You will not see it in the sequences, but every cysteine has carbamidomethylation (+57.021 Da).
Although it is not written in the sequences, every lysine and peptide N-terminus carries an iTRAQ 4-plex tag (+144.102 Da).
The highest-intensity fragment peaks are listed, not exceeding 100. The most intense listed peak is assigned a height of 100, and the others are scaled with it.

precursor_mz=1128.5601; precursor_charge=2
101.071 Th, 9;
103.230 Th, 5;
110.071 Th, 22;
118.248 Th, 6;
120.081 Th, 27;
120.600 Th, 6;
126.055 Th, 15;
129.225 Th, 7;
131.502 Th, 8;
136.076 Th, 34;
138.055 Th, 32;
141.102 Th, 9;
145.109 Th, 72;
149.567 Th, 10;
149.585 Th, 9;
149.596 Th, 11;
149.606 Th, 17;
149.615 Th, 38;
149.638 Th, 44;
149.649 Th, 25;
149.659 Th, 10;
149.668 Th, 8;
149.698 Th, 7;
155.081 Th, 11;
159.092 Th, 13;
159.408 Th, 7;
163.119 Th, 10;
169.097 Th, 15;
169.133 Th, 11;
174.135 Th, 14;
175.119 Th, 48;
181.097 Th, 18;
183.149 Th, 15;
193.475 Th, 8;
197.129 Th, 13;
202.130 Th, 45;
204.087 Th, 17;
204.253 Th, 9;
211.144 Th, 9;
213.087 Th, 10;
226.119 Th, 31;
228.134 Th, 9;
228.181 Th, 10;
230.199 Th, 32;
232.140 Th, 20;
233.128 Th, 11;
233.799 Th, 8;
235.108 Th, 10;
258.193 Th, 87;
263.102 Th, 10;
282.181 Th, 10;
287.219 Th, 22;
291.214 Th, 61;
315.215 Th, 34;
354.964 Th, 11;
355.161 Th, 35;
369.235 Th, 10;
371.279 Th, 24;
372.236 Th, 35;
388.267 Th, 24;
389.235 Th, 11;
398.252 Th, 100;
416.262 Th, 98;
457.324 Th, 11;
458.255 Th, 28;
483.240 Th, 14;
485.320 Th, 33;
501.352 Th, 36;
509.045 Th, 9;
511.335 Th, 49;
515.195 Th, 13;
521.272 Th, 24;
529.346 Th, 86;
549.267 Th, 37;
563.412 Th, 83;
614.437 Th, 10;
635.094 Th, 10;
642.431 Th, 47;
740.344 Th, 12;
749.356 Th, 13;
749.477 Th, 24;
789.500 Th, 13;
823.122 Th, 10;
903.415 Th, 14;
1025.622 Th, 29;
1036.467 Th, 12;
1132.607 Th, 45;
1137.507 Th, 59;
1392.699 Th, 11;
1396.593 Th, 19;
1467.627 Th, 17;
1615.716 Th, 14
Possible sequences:
#1 GLTLLFASGDTGAGCWSVSGR | 0.99
PTMs: only the fixed ones; Formula: C95[13C]3H154N27[15N]O31S; Calculated mass: 2255.1127 Da; Explained intensity: 39%; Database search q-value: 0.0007
Marked peaks:
120.081 → imm(F)
145.109 → cleaved tag
159.092 → imm(W)
174.135 → a1
175.119 → y1
202.130 → b1
232.140 → y2
287.219 → a2
315.215 → b2
388.267 → a3
398.252 → b3-H2O
416.262 → b3
501.352 → a4
511.335 → b4-H2O
529.346 → b4
614.437 → a5
642.431 → b5
789.500 → b6
1036.467 → y10
1137.507 → y11
1396.593 → y14
1467.627 → y15

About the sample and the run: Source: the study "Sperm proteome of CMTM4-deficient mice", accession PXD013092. The biological source of the sample is Mus musculus. Conditions of this sample: material: sperm; itraq mix: Cmtm4 knockout and wild type. Digest: trypsin. Instrument used: Q Exactive.